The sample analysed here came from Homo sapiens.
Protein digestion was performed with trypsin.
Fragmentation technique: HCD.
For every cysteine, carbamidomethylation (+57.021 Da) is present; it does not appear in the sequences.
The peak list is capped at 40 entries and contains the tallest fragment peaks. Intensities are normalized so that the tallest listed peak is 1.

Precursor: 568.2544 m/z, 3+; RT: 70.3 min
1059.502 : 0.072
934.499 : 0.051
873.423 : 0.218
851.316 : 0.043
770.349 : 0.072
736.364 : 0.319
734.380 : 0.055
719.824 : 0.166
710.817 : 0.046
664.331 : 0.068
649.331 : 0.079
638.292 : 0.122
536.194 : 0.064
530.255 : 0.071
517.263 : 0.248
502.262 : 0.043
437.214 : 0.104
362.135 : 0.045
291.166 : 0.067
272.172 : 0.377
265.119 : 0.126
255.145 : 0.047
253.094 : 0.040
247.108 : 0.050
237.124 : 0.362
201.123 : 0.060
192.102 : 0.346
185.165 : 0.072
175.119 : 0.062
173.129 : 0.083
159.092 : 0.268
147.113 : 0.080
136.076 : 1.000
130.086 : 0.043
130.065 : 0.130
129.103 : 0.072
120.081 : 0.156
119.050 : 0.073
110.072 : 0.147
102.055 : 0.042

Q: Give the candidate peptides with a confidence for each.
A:
1. YTYSEWHSFTQ(deam)PR, very strong

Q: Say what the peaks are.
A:
m/z 102.055: E immonium
m/z 110.072: H immonium
m/z 120.081: F immonium
m/z 136.076: Y immonium
m/z 159.092: W immonium
m/z 175.119: y1
m/z 237.124: a2
m/z 247.108: b2-H2O
m/z 255.145: y2-NH3
m/z 265.119: b2
m/z 272.172: y2
m/z 437.214: y7²⁺
m/z 502.262: y4
m/z 530.255: y8²⁺
m/z 638.292: y10²⁺
m/z 649.331: y5
m/z 710.817: y11-H2O²⁺
m/z 719.824: y11²⁺
m/z 736.364: y6
m/z 770.349: y12²⁺
m/z 873.423: y7
m/z 1059.502: y8

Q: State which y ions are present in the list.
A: y1, y2, y4, y5, y6, y7, y8, y10, y11 and y12.

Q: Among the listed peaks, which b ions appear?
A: b2.

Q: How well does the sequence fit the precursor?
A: That is an error of -0.6 ppm, since the calculated m/z is 568.2547.

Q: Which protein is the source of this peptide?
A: Desmocollin-2 (DSC2, Q02487), residues 821 to 833 (other genes whose proteins hold it: 1).